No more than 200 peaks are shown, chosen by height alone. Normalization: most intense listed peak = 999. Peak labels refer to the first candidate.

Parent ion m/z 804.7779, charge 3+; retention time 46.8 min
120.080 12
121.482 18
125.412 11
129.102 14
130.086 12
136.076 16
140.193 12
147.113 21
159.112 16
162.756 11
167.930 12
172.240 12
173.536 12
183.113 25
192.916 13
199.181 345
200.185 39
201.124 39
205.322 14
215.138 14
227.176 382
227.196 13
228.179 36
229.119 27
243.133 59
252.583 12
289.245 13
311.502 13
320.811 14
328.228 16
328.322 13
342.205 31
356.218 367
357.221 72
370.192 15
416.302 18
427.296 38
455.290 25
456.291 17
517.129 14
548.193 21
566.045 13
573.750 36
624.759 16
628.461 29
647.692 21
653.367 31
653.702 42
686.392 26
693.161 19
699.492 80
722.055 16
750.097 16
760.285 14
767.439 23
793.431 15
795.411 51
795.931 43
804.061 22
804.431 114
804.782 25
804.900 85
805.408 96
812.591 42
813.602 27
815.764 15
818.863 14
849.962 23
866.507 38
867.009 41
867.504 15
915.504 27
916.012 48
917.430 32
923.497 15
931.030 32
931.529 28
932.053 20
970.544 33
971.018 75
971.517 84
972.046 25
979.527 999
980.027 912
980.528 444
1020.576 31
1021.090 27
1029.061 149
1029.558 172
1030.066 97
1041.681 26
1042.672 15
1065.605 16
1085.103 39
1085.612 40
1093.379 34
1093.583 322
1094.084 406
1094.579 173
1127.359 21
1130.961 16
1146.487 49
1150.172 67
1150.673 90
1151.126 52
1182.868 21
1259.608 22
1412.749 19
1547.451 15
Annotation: 147.113: y1 +K; 416.302: y3 +RL; 699.492: y6 +ALV; 979.527: y17^2+; 1029.061: y18^2+ +V; 1093.583: y19^2+ +E; 227.176: b2 +LL; 356.218: b3 +E; 455.290: b4 +V; 129.102: y1-H2O; 130.086: y1-NH3; 971.018: y17-NH3^2+; 199.181: a2; 804.782: p^3+; 201.124: EV-CO internal; 215.138: LE-CO internal; 229.119: EV internal; 243.133: LE internal; 342.205: LEV internal; 120.080: Imm-F; 200.185: a2 13C; 228.179: b2 13C; 357.221: b3 13C; 971.517: y17-NH3^2+ 13C; 980.027: y17^2+ 13C; 980.528: y17^2+ 13C2; 1029.558: y18^2+ 13C; 1030.066: y18^2+ 13C2; 1094.084: y19^2+ 13C; 1094.579: y19^2+ 13C2
Best hit: LLEVPEGRTNFDNDIALVRLK
Conf.: 90%
Modified residues: none; Chemical formula: C107H178N30O33; Error: -2.2 ppm; Explained intensity: 71%; Bond coverage: 6 of 20; Protein match: Complement C1s subcomponent (C1S, P09871); Protein positions: 516-536; Taxon: Homo sapiens; Residues the ladder does not order: P5-I15, A16-V18, R19-L20

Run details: Origin (species): Homo sapiens. The digestion used trypsin. Fragmented using HCD.